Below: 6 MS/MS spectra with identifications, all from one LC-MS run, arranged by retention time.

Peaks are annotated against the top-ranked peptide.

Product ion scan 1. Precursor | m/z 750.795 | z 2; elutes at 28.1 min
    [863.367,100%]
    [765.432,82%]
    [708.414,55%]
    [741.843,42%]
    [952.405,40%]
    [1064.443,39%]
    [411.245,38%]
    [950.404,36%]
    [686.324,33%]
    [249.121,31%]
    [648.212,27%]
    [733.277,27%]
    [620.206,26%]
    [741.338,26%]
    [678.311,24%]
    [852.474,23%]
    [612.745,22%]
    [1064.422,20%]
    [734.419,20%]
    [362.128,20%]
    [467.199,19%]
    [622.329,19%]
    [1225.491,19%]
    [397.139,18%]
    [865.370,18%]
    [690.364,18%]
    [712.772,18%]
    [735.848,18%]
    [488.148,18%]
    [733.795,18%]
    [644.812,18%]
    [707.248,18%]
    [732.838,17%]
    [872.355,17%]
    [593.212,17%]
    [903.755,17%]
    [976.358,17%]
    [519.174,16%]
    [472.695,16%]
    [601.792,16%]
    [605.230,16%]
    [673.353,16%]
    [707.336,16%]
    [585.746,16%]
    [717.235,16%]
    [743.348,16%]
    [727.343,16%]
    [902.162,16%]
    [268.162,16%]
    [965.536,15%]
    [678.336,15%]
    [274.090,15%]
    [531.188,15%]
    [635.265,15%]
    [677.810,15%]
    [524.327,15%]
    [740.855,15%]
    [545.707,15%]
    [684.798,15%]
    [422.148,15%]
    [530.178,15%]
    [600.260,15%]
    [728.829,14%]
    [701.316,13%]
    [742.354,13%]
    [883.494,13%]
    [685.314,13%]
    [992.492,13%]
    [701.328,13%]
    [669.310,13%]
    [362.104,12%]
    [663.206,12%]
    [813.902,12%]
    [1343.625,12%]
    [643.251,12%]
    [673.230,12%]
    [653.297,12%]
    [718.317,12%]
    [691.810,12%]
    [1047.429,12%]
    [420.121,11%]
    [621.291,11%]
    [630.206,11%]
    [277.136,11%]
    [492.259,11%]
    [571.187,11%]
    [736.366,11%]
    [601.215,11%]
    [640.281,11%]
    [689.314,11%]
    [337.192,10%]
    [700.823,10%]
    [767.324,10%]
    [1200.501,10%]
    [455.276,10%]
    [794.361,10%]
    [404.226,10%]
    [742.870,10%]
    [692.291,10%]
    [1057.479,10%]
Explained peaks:
mz,ion
404.226,y3 +AWK
863.367,y7
950.404,y8 +S
1064.443,y9 +N
612.745,y10^2+ +C[Carbamidomethyl]
467.199,y8-17^2+
1047.429,y9-17
620.206,b5-18
249.121,a2
Best candidate: EFC[Carbamidomethyl]NSPDC[Carbamidomethyl]SAWK 90%
Backbone bonds with an ion: 5 of 11; Precursor neutral mass: 1499.575 Da

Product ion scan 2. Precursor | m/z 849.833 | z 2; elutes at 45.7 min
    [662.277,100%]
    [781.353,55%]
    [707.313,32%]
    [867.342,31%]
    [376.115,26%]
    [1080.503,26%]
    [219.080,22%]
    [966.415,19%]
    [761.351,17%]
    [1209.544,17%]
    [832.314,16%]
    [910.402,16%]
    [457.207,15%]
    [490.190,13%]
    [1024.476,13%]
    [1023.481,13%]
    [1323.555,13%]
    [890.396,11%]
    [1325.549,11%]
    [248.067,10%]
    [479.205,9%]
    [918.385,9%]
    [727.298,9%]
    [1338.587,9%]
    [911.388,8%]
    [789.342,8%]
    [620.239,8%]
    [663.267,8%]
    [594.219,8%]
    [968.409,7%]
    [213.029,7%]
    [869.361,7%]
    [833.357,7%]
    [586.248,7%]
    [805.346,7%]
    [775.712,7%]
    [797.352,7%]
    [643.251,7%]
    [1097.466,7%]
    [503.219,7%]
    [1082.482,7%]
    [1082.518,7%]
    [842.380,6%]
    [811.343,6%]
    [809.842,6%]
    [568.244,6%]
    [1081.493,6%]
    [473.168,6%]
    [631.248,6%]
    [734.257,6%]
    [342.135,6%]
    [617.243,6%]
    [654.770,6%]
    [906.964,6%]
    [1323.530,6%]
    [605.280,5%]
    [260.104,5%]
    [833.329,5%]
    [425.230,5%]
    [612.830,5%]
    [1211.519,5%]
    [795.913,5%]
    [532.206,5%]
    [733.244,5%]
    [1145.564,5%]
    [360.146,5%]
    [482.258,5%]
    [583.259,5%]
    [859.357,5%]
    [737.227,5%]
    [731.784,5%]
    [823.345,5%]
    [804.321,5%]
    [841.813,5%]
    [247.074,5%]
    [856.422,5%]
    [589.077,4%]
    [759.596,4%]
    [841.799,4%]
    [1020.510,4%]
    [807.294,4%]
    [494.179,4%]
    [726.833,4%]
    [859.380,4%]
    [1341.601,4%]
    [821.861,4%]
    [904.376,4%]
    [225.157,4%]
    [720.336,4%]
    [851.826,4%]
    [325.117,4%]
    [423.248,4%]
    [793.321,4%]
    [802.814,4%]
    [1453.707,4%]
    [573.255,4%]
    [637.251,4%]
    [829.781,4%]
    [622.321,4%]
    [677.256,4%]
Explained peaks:
mz,ion
479.205,y4
594.219,y5 +D
707.313,y6 +I
867.342,y7 +C[Carbamidomethyl]
966.415,y8 +V
1097.466,y9 +M
1323.555,y11 +PE
662.277,y11^2+
247.074,b2 +DM
376.115,b3 +E
473.168,b4 +P
733.244,b6 +EM
832.314,b7 +V
219.080,a2
804.321,a7
457.207,internal-PEMV
617.243,internal-PEMVC[Carbamidomethyl]
Best candidate: DMEPEMVC[Carbamidomethyl]IDSC[Carbamidomethyl]GR 99%
Backbone bonds with an ion: 9 of 13; Precursor neutral mass: 1697.651 Da
Probable second peptide in the scan: SC[Carbamidomethyl]LEEGLEPTC[Carbamidomethyl]FEK (2+), giving y6 781.353, b7 789.342, b8 918.385, y8 1023.481, y9 1080.503, y10 1209.544, y11 1338.587

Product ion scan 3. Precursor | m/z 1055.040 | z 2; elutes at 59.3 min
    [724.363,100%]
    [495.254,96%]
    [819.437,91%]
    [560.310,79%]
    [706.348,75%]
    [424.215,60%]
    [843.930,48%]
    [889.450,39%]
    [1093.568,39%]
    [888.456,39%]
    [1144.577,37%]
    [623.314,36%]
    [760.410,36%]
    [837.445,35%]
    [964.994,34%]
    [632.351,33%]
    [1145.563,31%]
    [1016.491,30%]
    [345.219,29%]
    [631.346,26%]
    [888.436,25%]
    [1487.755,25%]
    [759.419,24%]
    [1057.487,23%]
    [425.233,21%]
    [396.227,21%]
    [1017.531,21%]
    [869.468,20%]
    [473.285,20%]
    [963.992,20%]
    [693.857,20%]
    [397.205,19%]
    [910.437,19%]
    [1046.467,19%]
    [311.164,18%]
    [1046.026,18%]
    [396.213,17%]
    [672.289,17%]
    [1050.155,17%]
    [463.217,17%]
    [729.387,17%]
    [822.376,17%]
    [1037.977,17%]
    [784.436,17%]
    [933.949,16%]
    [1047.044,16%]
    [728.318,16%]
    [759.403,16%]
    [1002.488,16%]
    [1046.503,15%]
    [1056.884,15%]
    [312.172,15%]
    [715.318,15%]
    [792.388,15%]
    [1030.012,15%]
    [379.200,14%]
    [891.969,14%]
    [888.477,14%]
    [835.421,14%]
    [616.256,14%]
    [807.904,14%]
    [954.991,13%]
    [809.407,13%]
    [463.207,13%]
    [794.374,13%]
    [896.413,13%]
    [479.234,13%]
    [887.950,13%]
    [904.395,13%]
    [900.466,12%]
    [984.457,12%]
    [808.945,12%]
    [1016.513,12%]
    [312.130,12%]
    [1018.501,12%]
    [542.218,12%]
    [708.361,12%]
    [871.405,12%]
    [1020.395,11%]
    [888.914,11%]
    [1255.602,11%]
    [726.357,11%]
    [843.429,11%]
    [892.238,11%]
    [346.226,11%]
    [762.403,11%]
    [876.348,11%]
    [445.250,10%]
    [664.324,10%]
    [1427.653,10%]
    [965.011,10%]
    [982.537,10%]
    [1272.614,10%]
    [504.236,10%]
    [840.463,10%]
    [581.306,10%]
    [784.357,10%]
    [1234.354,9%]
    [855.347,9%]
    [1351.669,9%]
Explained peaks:
mz,ion
345.219,y3 +GLR
473.285,y4 +Q
560.310,y5 +S
631.346,y6 +A
759.403,y7 +Q
888.456,y8 +E
1016.513,y9 +Q
1144.577,y10 +Q
1272.614,y11 +Q
807.904,y14^2+ +QTL
843.429,y15^2+ +A
963.992,y17^2+ +QL
424.215,b4
495.254,b5 +A
623.314,b6 +Q
724.363,b7 +T
837.445,b8 +L
1093.568,b10 +QQ
1255.602,y11-17
954.991,y17-18^2+
706.348,b7-18
819.437,b8-18
1046.026,precursor-18^2+
Best candidate: [Gln->pyro-Glu]-QAQLAQTLQQQEQASQGLR 99%
Backbone bonds with an ion: 14 of 18; Precursor neutral mass: 2108.065 Da

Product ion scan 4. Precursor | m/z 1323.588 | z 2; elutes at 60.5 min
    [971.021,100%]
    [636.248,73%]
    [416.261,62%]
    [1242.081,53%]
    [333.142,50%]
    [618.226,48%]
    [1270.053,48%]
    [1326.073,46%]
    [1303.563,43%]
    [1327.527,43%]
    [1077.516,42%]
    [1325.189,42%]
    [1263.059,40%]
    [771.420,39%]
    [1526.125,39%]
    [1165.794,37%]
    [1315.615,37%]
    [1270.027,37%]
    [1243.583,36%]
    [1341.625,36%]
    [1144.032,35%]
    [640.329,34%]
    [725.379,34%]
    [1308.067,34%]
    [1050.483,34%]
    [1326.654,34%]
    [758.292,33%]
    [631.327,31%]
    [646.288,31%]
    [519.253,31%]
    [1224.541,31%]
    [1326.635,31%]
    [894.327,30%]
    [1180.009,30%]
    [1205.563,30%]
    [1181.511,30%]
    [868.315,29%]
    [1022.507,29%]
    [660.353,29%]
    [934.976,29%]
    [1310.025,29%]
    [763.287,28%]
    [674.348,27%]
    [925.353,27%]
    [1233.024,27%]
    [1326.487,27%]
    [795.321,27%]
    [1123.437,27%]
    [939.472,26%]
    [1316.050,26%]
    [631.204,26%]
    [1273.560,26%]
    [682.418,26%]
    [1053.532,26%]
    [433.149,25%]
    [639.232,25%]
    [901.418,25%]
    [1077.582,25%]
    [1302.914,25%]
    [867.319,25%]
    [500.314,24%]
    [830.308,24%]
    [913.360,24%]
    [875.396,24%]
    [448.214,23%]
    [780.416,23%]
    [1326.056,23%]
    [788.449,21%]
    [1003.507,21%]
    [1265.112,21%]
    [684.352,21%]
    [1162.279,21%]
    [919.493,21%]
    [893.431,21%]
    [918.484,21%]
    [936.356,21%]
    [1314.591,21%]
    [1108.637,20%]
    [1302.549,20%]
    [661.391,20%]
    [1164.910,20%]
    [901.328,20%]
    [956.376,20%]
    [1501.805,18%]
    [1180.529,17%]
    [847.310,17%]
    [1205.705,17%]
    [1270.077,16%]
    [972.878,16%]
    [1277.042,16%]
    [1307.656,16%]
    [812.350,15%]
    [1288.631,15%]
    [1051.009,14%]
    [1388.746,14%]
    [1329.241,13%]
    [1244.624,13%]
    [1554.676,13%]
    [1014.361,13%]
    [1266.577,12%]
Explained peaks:
mz,ion
416.261,y3 +QIR
788.449,y6 +QMI
1077.516,y8 +C[Carbamidomethyl]E
1180.009,y20^2+
636.248,b5
867.319,b8 +SGS
771.420,y6-17
618.226,b5-18
936.356,b9-18
1314.591,precursor-18^2+
Best candidate: WTC[Carbamidomethyl]TSSGSSPQYNIC[Carbamidomethyl]EQMIQIR 90%
Backbone bonds with an ion: 6 of 21; Precursor neutral mass: 2645.161 Da

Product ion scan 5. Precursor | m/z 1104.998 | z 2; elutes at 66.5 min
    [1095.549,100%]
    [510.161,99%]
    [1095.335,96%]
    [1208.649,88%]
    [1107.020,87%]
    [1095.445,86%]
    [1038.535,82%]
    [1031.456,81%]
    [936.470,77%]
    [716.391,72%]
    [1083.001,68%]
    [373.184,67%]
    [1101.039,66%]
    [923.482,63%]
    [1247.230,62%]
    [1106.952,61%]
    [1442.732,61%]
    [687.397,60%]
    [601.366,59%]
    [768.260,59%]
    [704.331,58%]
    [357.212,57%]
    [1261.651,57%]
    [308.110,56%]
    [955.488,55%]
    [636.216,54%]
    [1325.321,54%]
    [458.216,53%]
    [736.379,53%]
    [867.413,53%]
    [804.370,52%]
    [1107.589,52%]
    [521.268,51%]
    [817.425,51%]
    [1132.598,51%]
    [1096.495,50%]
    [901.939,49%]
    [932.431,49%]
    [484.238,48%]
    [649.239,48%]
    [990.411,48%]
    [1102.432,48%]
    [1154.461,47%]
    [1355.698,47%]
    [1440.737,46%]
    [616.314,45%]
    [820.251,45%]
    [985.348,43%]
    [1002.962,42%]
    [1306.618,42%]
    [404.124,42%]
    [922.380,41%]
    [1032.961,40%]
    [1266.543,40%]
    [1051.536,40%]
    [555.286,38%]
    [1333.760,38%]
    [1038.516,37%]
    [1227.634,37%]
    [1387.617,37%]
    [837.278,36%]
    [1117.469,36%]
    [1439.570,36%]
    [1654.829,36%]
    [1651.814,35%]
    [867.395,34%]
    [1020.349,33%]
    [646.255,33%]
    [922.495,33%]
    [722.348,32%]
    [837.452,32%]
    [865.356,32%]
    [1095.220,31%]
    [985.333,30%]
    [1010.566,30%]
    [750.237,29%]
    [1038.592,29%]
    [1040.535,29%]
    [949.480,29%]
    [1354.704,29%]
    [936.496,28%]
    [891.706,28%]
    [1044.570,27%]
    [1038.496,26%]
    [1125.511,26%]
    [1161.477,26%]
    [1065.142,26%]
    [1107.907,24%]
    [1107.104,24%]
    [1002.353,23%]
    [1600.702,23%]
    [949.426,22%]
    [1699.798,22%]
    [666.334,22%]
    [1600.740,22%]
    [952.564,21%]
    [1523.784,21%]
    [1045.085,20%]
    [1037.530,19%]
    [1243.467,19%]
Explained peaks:
mz,ion
601.366,y5
716.391,y6 +D
936.470,y8 +GY
1037.530,y9 +T
1354.704,y12 +FAV
1699.798,y16
1031.456,y19^2+ +C[Carbamidomethyl]DS
308.110,b2 +FC[Carbamidomethyl]
510.161,b4 +DS
768.260,b7 +SGN
1002.353,b9 +SF
636.216,b6-18
750.237,b7-18
837.278,b8-18
985.333,b9-17
1154.461,b11-18
1096.495,precursor-17^2+
Best candidate: FC[Carbamidomethyl]DSSGNSFAVTGYDLAEIR 99%
Backbone bonds with an ion: 10 of 19; Precursor neutral mass: 2207.981 Da

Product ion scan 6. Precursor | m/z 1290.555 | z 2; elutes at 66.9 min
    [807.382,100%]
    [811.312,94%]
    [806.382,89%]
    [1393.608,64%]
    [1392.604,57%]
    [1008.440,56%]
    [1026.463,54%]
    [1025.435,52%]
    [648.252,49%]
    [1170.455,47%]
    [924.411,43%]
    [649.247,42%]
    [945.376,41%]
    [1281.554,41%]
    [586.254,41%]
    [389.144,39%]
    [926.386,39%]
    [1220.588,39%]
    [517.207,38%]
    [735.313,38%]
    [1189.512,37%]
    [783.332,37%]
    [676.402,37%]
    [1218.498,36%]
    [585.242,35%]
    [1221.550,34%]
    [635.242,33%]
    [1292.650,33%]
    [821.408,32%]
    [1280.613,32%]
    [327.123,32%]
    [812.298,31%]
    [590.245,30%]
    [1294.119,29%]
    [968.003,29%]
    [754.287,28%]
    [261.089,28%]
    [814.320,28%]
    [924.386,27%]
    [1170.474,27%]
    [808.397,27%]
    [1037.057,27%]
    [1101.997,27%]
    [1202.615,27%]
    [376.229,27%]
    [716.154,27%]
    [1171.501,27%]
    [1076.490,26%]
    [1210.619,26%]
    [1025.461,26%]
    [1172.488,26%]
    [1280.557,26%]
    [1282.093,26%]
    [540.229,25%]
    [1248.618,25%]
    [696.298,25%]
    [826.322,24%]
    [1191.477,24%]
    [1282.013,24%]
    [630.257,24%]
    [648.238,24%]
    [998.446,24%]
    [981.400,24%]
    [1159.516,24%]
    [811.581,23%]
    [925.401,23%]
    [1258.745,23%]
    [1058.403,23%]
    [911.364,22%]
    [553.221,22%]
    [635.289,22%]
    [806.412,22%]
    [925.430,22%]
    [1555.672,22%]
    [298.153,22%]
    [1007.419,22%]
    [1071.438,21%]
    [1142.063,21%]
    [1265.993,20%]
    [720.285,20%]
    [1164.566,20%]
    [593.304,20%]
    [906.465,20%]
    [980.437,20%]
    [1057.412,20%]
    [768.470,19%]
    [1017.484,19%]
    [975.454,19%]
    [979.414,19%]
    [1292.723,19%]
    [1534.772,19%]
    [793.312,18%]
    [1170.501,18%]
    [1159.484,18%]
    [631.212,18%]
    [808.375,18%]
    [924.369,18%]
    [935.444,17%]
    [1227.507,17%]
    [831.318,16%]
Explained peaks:
mz,ion
806.382,y7
1392.604,y13
1555.672,y14 +Y
517.207,b4
648.252,b5 +M
811.312,b6 +Y
924.386,b7 +L
1025.435,b8 +T
1017.484,y9-17
631.212,b5-17
793.312,b6-18
1007.419,b8-18
1170.501,b9-18
1227.507,b10-18
1281.554,precursor-18^2+
1393.608,y13 M+1
Best candidate: VC[Carbamidomethyl]QEMYLTYGDGEEVGGMWVEK 90%
Backbone bonds with an ion: 7 of 21; Precursor neutral mass: 2579.095 Da

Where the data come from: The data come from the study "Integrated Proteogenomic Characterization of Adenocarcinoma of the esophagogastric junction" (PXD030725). Sample from Homo sapiens. The sample: material: esophagogastric junction tissue. For digestion, trypsin was used. Instrument used: autoflex.